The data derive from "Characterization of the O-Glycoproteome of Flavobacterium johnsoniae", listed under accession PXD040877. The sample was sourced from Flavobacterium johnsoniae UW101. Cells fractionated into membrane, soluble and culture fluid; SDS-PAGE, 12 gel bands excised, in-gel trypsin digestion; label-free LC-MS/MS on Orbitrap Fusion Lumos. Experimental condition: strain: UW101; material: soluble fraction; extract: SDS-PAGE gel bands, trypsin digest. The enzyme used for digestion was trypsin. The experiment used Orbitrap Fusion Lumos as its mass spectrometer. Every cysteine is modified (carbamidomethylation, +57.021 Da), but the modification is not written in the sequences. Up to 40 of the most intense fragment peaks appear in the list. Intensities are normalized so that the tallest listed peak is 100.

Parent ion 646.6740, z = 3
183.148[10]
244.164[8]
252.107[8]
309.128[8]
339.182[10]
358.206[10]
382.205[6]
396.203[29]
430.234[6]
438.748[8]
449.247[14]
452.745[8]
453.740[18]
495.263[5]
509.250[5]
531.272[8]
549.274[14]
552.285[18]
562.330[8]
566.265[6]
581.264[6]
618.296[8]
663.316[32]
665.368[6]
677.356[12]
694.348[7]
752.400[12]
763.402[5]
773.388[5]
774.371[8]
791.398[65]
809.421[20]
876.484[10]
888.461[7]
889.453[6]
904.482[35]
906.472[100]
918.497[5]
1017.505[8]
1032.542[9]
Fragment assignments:
mz,ion
244.164,y2 +PK
358.206,y3 +N
495.263,y4 +H
552.285,y5 +G
665.368,y6 +I
752.400,y7 +S
809.421,y8 +G
906.472,y9 +P
453.740,y9++
449.247,b4
562.330,b5 +I
677.356,b6 +D
339.182,b6++
791.398,b7 +N
396.203,b7++
904.482,b8 +I
452.745,b8++
1032.542,b9 +Q
888.461,y9-H2O
889.453,y9-NH3
1017.505,y10-NH3
509.250,y10-NH3++
773.388,b7-H2O
774.371,b7-NH3
183.148,a2
763.402,a7
876.484,a8
252.107,internal HN
309.128,internal GHN
549.274,internal PGSIGH
Sequence: PITHIDNIQPGSIGHNPK
Assignment confidence: 99%
Mods: none
Elemental formula: C85H136N26O26
Monoisotopic mass: 1937.0119 Da
Precursor error: -6.1 ppm
Intensity explained: 84%
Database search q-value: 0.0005
Precursor neutral mass: 1937.000 Da
Termini: one end was not made by the enzyme
Stretches of unproven order: P1-H4, P17-K18